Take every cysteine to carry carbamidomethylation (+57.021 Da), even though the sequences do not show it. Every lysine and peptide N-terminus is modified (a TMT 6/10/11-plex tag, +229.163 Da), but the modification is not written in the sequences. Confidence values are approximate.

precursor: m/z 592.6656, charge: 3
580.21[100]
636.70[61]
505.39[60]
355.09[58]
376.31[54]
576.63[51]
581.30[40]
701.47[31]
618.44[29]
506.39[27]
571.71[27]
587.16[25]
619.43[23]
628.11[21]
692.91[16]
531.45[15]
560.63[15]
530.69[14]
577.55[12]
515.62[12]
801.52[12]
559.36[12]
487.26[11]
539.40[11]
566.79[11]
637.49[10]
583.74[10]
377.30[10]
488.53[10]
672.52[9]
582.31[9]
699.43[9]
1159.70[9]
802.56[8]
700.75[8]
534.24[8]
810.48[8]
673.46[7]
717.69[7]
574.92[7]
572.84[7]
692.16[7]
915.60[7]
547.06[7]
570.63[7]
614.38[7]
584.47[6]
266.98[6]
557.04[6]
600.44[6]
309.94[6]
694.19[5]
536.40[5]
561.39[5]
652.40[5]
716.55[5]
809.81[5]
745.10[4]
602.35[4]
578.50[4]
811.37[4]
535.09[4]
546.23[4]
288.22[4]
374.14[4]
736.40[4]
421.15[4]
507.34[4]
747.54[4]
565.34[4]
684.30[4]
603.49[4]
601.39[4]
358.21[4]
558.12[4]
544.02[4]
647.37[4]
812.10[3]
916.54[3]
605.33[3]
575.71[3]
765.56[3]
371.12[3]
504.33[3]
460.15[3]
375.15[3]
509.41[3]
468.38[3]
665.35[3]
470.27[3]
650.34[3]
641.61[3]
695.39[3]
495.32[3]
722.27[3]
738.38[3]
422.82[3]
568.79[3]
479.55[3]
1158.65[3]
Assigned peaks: 376.31 y1, 505.39 y2, 618.44 y3, 747.54 y4, 488.53 y6 2+, 559.36 b3, 672.52 b4, 801.52 b5, 915.60 b6, 515.62 b7 2+, 1158.65 b8, 580.21 b8 2+, 636.70 b9 2+, 487.26 y2-H2O, 531.45 a3, 377.30 y1 M+1, 506.39 y2 M+1, 916.54 b6 M+1
ID: ETVLENNELEK [confident]
Elemental formula: C71[13C]8H132N16[15N]2O27; Mass error: +1.8 ppm; Matched intensity: 39%; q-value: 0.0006; Protein match: E3 ubiquitin-protein ligase listerin (LTN1, O94822); Protein positions: 1015-1025; Measured neutral mass: 1774.975 Da; Order not shown by the fragments: E1-V3

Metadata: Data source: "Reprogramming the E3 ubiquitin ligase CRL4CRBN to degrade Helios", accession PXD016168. The material is from Homo sapiens. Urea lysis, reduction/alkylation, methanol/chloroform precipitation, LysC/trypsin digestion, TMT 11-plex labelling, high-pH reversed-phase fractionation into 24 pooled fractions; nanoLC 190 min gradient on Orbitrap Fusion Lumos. Sample conditions: run type: fraction series; strain: Jurkat; material: cells; health: T-cell acute lymphoblastic leukemia cell line; time: 4 hours; tmt channels: vehicle (DMSO) x3, ALV1 1 µM, ALV2 1 µM; fraction: 16. Protease for the digest: trypsin. Instrument used: Orbitrap Fusion Lumos. Fragmentation used: CID. Fragment masses are of low resolution, good to about 0.5 m/z.